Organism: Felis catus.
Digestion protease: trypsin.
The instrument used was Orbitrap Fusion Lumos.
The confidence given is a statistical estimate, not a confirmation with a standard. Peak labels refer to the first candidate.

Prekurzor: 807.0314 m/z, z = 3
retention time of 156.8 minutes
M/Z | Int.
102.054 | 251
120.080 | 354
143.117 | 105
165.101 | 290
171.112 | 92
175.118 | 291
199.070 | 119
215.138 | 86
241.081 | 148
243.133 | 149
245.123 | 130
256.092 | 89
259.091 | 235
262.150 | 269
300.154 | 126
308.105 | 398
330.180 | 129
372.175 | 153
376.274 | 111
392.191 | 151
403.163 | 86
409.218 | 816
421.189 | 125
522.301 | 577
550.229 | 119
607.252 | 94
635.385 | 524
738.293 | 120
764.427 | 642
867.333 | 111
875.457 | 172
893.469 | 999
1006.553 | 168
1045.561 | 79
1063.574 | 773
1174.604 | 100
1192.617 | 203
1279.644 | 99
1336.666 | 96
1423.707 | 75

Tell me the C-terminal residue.
It is arginine (R).

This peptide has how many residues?
21 residues in total.

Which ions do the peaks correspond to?
175.118	y1
262.150	y2
409.218	y3
522.301	y4
635.385	y5
764.427	y6
893.469	y7
1006.553	y8
1063.574	y9
1192.617	y10
1279.644	y11
1336.666	y12
1423.707	y13
308.105	b2
421.189	b3
550.229	b4
607.252	b5
738.293	b6
867.333	b7
245.123	y2-17
392.191	y3-17
875.457	y7-18
1045.561	y9-18
1174.604	y10-18
143.117	int(GL-28)
171.112	int(GL)
215.138	int(LE-28)
241.081	int(EE-18)
243.133	int(LE)
259.091	int(EE)
300.154	int(LEG)
372.175	int(LEE)
403.163	int(C(+57.02)LE)
102.054	imm. E
120.080	imm. F

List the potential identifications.
FC(+57.02)LEGMEESGSEGLEELIFSR
Probability correct: 99%
Other possibilities: none

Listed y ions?
y1, y2, y3, y4, y5, y6, y7, y8, y9, y10, y11, y12 and y13.

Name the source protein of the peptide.
Cytosolic non-specific dipeptidase (CNDP2, A0ABI7X4T6), residues 160 to 180.

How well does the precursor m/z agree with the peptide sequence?
Calculation gives m/z 807.0313, hence an error of +0.2 ppm.

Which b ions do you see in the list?
b2, b3, b4, b5, b6 and b7.